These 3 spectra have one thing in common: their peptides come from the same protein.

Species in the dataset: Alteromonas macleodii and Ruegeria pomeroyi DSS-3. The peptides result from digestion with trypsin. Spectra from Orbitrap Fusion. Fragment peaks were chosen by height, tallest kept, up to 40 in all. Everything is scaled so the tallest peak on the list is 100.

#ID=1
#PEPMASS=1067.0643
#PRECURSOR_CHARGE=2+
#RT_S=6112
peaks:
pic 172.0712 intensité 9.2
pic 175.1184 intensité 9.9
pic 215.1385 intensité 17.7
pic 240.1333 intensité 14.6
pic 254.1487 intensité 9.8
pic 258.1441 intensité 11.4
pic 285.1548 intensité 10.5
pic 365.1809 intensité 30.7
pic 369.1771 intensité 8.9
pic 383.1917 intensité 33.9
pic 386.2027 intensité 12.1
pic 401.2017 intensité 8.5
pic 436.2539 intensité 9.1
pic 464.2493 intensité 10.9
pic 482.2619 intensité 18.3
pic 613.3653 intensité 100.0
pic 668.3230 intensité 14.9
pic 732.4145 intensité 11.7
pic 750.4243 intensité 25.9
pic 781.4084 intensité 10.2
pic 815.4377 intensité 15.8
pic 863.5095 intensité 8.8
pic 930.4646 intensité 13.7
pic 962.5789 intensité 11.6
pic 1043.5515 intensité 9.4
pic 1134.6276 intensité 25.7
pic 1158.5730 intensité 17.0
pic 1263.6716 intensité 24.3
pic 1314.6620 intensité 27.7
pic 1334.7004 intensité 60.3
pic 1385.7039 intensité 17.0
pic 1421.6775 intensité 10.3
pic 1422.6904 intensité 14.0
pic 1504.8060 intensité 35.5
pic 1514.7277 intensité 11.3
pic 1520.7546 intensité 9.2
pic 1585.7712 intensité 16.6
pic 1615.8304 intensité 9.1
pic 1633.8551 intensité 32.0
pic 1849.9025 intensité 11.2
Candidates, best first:
- EIGTVEGIAEGDVLHPLQQK (very strong)
Explained peaks:
- a2, 215.1385
- y2-NH3, 258.1441
- b4-H2O, 383.1917
- y3-NH3, 386.2027
- b4, 401.2017
- b5-H2O, 482.2619
- y5, 613.3653
- b7-H2O, 668.3230
- y6, 750.4243
- b8-H2O, 781.4084
- y7, 863.5095
- y8, 962.5789
- y10, 1134.6276
- y11, 1263.6716
- y12, 1334.7004
- y14, 1504.8060
- b15, 1520.7546
- y15-H2O, 1615.8304
- y15, 1633.8551

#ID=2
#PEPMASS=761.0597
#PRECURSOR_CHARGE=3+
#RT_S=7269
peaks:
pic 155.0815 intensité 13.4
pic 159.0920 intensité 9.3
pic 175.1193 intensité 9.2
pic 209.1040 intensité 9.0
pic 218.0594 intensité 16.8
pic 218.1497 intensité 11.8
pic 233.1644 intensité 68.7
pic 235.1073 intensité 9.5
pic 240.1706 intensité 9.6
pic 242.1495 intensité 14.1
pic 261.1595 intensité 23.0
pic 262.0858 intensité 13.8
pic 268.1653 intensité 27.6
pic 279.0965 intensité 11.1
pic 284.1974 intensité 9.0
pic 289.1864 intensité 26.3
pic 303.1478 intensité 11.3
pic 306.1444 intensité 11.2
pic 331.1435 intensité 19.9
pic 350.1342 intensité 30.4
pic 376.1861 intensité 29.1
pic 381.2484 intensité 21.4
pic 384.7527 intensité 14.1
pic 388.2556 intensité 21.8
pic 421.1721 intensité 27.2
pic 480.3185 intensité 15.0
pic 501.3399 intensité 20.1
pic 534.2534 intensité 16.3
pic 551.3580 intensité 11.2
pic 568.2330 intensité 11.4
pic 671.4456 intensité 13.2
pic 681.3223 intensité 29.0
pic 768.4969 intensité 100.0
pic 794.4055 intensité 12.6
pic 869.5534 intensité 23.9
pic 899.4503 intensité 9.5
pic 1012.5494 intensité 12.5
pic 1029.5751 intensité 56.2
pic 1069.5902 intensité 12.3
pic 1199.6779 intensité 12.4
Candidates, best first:
- FIDYAALQC[+57.0215]GIC[+57.0215]TPGILVAAK (very strong)
Explained peaks:
- int PG, 155.0815
- int C[+57.0215]G, 218.0594
- y2, 218.1497
- a2, 233.1644
- int YA, 235.1073
- int LQ, 242.1495
- b2, 261.1595
- int C[+57.0215]T, 262.0858
- int PGI, 268.1653
- int DY, 279.0965
- int GIL, 284.1974
- y3, 289.1864
- int YAA, 306.1444
- int C[+57.0215]GI, 331.1435
- int DYA, 350.1342
- b3, 376.1861
- int PGIL, 381.2484
- y8++, 384.7527
- y4, 388.2556
- int DYAA, 421.1721
- int PGILV, 480.3185
- y5, 501.3399
- int PGILVA, 551.3580
- y7, 671.4456
- b6, 681.3223
- y8, 768.4969
- b7, 794.4055
- y9, 869.5534
- y10-NH3, 1012.5494
- y10, 1029.5751
- y12, 1199.6779

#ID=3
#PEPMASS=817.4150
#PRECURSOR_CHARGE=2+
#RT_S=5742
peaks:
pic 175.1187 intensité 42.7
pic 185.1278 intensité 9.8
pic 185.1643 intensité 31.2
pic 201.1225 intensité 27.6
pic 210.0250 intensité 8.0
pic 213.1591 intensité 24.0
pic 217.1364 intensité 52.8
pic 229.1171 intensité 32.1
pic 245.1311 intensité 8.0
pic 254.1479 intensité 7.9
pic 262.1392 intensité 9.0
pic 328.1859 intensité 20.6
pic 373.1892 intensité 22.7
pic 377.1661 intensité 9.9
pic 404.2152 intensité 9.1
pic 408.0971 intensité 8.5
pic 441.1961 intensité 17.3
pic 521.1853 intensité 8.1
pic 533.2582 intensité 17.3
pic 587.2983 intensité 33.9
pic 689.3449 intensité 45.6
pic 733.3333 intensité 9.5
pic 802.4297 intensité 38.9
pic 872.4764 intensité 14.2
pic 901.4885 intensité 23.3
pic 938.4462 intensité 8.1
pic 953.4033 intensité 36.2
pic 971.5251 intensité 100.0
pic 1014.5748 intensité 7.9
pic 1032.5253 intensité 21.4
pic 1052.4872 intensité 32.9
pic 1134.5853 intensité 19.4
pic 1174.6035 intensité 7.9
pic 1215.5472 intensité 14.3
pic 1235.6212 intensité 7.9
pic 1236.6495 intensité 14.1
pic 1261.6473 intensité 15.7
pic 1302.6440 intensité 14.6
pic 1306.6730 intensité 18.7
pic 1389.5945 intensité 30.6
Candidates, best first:
- LVC[+57.0215]SC[+57.0215]LVLGVEAEGK (very strong)
Explained peaks:
- a2, 185.1643
- b2, 213.1591
- b3, 373.1892
- y4, 404.2152
- int C[+57.0215]SC[+57.0215], 408.0971
- int C[+57.0215]SC[+57.0215]L, 521.1853
- y5, 533.2582
- y7, 689.3449
- b6, 733.3333
- y8, 802.4297
- y9, 901.4885
- y10, 1014.5748
- y11, 1174.6035
- y12, 1261.6473

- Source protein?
  Xanthine dehydrogenase family protein, small subunit (SPOA0413, Q5LKG8, Ruegeria pomeroyi).

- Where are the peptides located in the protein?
  LVCSCLVLGVEAEGK (58-72), EIGTVEGIAEGDVLHPLQQK (73-92), FIDYAALQCGICTPGILVAAK (93-113).

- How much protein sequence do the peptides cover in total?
  56 of 159 residues, which is 35%.